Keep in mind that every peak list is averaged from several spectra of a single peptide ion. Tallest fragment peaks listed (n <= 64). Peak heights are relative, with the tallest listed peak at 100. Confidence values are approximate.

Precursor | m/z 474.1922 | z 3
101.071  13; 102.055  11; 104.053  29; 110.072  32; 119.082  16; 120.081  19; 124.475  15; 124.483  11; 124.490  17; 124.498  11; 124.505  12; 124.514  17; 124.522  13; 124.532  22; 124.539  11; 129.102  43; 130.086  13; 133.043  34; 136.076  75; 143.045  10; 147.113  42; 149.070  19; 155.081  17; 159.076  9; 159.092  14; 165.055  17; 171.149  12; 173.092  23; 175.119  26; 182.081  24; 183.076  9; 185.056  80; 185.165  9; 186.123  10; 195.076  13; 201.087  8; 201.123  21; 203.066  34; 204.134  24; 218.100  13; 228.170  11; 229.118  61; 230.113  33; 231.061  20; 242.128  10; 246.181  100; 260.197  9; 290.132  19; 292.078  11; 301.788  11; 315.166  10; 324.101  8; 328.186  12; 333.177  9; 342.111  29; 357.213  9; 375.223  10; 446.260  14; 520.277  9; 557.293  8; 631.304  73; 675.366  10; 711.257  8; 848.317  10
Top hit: DDTQIHTHMC[+57.0215]Y (firm)
Modifications: carbamidomethylation on C10 | Calculated monoisotopic mass: 1419.5547 Da | Species: Escherichia coli | Order not fixed by the main ion series: T3-I5, T7-M9
Peak assignments:
101.071  13 = imm. Q; 102.055  11 = ?; 104.053  29 = imm. M; 110.072  32 = imm. H; 119.082  16 = ?; 120.081  19 = ?; 124.475  15 = ?; 124.483  11 = ?; 124.490  17 = ?; 124.498  11 = ?; 124.505  12 = ?; 124.514  17 = ?; 124.522  13 = ?; 124.532  22 = ?; 124.539  11 = ?; 129.102  43 = ?; 130.086  13 = ?; 133.043  34 = imm. C(cam); 136.076  75 = imm. Y; 143.045  10 = ?; 147.113  42 = ?; 149.070  19 = ?; 155.081  17 = ?; 159.076  9 = ?; 159.092  14 = ?; 165.055  17 = ?; 171.149  12 = ?; 173.092  23 = ?; 175.119  26 = ?; 182.081  24 = y1; 183.076  9 = ?; 185.056  80 = ?; 185.165  9 = ?; 186.123  10 = ?; 195.076  13 = ?; 201.087  8 = ?; 201.123  21 = ?; 203.066  34 = a2; 204.134  24 = ?; 218.100  13 = ?; 228.170  11 = ?; 229.118  61 = ?; 230.113  33 = ?; 231.061  20 = b2; 242.128  10 = ?; 246.181  100 = ?; 260.197  9 = ?; 290.132  19 = ?; 292.078  11 = ?; 301.788  11 = ?; 315.166  10 = ?; 324.101  8 = y2-H2O; 328.186  12 = ?; 333.177  9 = ?; 342.111  29 = y2; 357.213  9 = ?; 375.223  10 = ?; 446.260  14 = ?; 520.277  9 = ?; 557.293  8 = ?; 631.304  73 = ?; 675.366  10 = ?; 711.257  8 = y5; 848.317  10 = y6

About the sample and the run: The sample analysed here came from Escherichia coli. Precursors were fragmented using HCD.